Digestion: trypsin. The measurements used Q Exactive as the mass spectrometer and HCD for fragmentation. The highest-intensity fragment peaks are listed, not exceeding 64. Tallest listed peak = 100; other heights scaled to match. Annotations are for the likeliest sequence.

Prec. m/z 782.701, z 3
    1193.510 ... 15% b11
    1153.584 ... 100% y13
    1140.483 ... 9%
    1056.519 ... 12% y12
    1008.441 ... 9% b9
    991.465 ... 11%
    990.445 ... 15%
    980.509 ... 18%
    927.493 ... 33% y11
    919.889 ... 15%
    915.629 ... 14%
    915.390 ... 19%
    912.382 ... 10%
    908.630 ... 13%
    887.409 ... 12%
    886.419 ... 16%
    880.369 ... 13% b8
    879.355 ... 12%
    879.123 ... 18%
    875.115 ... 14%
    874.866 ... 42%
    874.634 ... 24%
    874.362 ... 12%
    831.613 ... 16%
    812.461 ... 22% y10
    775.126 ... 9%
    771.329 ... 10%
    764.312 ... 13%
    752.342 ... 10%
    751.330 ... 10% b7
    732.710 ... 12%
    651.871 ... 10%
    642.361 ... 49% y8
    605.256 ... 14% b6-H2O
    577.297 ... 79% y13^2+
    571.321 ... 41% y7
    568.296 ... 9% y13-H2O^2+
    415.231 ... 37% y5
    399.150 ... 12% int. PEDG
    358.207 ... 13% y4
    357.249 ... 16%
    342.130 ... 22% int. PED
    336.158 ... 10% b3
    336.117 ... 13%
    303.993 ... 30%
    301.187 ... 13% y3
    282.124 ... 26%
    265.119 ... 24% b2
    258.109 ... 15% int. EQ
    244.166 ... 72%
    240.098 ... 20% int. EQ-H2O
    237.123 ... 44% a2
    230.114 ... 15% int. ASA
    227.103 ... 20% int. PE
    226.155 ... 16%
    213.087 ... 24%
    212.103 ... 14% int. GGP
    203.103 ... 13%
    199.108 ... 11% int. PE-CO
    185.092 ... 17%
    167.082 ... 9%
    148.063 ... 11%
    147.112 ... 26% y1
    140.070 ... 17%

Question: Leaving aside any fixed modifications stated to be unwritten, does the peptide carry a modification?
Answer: No.

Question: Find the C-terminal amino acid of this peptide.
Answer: Lysine (K)

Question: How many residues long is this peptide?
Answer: Number of residues: 24.

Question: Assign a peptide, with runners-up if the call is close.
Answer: TYASAEQEQGQPEDGLAGVGGPGK
Match confidence: 98%

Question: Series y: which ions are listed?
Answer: y1, y3, y4, y5, y7, y8, y10, y11, y12 and y13.

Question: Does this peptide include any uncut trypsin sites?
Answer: Missed sites: 0.

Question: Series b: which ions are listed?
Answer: b2, b3, b7, b8, b9 and b11.